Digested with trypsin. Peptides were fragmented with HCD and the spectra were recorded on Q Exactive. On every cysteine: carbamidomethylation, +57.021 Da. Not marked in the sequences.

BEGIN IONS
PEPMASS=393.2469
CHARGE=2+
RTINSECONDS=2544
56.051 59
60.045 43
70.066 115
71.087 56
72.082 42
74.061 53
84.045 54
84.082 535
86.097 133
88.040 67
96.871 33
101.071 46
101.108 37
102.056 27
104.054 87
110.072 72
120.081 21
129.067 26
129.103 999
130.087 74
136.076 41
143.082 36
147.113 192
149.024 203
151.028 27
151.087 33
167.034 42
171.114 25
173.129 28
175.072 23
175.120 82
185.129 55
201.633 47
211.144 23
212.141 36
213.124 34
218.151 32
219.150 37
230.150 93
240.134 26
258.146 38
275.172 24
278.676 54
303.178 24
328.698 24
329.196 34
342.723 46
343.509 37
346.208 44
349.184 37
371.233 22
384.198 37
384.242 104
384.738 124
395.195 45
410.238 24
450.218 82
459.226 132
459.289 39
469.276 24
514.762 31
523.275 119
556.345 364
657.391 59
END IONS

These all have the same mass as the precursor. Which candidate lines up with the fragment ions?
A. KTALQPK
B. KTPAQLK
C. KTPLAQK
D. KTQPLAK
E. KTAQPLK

KTPLAQK (C).

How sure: confident, 99%
Identified fragments: 70.07 is P immonium; 74.06 is T immonium; 84.05 is Q-NH3 immonium; 84.08 is K-NH3 immonium; 86.10 is L/I immonium; 101.07 is Q immonium; 101.11 is a1; 129.10 is y1-H2O; 130.09 is y1-NH3; 147.11 is y1; 212.14 is b2-H2O; 213.12 is b2-NH3; 230.15 is b2; 258.15 is y2-NH3; 275.17 is y2; 278.68 is y5++; 329.20 is y6++; 346.21 is y3; 384.24 is parent-H2O++; 384.74 is parent-NH3++; 410.24 is internal PLAQ; 459.29 is y4; 556.35 is y5; 657.39 is y6